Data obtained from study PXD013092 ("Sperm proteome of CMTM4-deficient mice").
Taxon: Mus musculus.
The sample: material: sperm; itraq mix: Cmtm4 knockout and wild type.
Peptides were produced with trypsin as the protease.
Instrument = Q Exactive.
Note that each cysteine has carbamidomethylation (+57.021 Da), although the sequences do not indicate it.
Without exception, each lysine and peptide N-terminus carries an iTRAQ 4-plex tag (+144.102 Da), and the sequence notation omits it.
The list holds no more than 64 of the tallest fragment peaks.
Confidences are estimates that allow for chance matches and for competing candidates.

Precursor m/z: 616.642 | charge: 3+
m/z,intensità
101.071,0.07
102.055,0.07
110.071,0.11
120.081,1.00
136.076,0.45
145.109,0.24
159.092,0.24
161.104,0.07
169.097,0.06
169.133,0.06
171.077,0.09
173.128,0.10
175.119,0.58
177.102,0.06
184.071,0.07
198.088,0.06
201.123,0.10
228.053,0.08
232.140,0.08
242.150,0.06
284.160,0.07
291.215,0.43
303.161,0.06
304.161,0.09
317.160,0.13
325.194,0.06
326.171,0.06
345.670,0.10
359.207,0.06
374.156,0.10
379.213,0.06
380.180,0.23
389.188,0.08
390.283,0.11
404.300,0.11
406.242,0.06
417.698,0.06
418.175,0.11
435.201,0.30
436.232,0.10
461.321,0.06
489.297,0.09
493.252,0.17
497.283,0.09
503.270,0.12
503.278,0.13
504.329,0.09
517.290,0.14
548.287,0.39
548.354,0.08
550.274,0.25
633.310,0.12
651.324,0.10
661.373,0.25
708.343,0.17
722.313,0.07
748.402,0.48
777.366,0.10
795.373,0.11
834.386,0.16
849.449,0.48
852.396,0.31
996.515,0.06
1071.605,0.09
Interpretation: SFGGGTGSGFTSLLMER
Confidence: 0.99
Chemical formula: C77[13C]3H126N21[15N]O26S
Theoretical neutral mass: 1846.9005 Da
Bonds covered: 16 of 16
Precursor neutral mass: 1846.904 Da
Residues whose order the peaks leave open: none
Ion assignments: y1 175.12, y2 304.16, y3 435.20, y4 548.29, y5 661.37, y6 748.40, y7 849.45, y8 996.52, b1 232.14, b2 379.21, b3 436.23, b4 493.25, b5 550.27, b6 651.32, b7 708.34, b8 795.37, b9 852.40, y3-NH3 418.18, b6-H2O 633.31, b8-H2O 777.37, b9-H2O 834.39, int(SL-CO) 173.13, int(SL) 201.12, immonium E 102.06, immonium F 120.08, whole tag 145.11